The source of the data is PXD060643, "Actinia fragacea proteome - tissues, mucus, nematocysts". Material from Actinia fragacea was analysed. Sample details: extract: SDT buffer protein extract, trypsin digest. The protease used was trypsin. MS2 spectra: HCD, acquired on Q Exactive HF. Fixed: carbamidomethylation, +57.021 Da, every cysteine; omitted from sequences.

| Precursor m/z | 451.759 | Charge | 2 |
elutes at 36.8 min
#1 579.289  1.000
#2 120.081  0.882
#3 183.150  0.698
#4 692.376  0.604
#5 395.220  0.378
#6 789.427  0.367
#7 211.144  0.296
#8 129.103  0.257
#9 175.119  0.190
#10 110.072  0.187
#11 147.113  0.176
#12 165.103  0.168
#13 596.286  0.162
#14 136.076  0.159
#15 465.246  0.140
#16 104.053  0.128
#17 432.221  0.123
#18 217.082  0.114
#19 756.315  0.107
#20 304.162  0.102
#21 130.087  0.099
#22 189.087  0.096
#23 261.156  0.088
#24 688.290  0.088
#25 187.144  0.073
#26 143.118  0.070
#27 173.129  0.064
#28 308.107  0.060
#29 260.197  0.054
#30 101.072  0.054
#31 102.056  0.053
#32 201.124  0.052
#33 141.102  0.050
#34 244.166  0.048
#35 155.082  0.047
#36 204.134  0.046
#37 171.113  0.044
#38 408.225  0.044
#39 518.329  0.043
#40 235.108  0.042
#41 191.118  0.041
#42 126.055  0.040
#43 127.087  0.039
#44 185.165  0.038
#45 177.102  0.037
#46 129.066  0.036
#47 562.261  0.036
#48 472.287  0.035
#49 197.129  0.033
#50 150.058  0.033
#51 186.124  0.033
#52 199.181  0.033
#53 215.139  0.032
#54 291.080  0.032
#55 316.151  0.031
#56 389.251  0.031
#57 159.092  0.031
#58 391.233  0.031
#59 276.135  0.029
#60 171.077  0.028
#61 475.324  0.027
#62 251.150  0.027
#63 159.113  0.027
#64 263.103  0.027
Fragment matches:
579.29: y4
120.08: immonium F
183.15: a2
692.38: y5
395.22: y6^2
789.43: y6
211.14: b2
175.12: y1
432.22: y3
304.16: y2
101.07: immonium Q
102.06: immonium E
562.26: y4-NH3
276.14: int(FQ)
Peptide call: LPIFQER, probability 0.99
Calculated mass: 901.5022 Da
Matched intensity: 58%
Backbone bonds with an ion: 6 of 6
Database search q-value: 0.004
Measured neutral mass: 901.503 Da
Specificity: one end was not made by the enzyme